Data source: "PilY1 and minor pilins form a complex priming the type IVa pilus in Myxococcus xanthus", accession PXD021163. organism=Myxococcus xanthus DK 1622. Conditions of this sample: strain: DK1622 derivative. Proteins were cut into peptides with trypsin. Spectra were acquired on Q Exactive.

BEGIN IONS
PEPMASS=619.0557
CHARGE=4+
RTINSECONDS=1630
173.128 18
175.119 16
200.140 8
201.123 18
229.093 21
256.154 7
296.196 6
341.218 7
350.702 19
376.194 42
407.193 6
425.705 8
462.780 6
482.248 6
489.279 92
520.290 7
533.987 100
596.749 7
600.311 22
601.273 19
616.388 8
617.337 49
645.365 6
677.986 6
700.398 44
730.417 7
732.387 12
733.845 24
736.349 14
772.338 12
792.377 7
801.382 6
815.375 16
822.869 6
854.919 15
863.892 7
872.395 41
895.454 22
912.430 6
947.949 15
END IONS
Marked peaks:
- y1, 175.119
- y3, 376.194
- y4, 489.279
- y5, 617.337
- y6, 730.417
- y14(2+), 854.919
- y15(2+), 912.430
- y16(2+), 947.949
- y17(3+), 677.986
- b2, 201.123
- b14(2+), 733.845
- b15(2+), 815.375
- b16(2+), 872.395
- y5-NH3, 600.311
- b3-H2O, 296.196
- b16-NH3(2+), 863.892
- a2, 173.128
Assignment: VTLAGHADERGTEEYNLQLSNR (99%)
Modified residues: none; Elemental formula: C103H165N33O38; Mass error: -2.3 ppm; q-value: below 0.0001; From protein: OmpA family protein (MXAN_5152, Q1D218); Residues: 179-200; Organism: Myxococcus xanthus; Measured neutral mass: 2472.194 Da